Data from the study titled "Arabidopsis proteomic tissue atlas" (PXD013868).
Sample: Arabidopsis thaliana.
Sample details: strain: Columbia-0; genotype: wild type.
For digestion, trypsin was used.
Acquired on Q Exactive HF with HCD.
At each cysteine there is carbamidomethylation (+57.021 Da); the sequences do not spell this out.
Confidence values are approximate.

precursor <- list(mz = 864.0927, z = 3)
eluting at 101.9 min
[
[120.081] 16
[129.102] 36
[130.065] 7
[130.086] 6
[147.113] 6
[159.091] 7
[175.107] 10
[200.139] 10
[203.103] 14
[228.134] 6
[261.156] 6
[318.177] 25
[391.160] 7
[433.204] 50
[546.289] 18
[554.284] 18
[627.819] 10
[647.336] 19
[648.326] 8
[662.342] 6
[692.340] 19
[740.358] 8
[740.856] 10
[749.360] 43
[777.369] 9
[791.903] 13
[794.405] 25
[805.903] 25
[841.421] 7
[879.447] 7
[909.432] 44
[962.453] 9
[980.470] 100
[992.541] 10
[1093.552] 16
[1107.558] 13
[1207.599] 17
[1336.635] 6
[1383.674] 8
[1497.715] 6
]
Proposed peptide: TTKPHAGWIDFENIADFTLN(+0.98)GNK
How sure: about even
Runners-up: TTKPHAGWIDFENLADFTLN(+0.98)GNK (less likely)
Precursor neutral mass: 2589.256 Da
Annotation, taking the likeliest candidate: imm F at 120.081, y1-H2O+ at 129.102, y1-NH3+ at 130.086, y1+ at 147.113, imm W at 159.091, a2+ at 175.107, internal NI-CO at 200.139, b2+ at 203.103, internal NI at 228.134, y2+ at 261.156, y3+ at 318.177, internal FEN at 391.160, y4+ at 433.204, y5+ at 546.289, b10++ at 554.284, b11++ at 627.819, y6+ at 647.336, internal PHAGWI at 662.342, b12++ at 692.340, b13-H2O++ at 740.358, b13-H2O++ iso1 at 740.856, b13++ at 749.360, y7+ at 794.405, b14++ at 805.903, b15++ at 841.421, b8+ at 879.447, y8+ at 909.432, y9-H2O+ at 962.453, y9+ at 980.470, b9+ at 992.541, y10+ at 1093.552, b10+ at 1107.558, y11+ at 1207.599, y12+ at 1336.635, b12+ at 1383.674, b13+ at 1497.715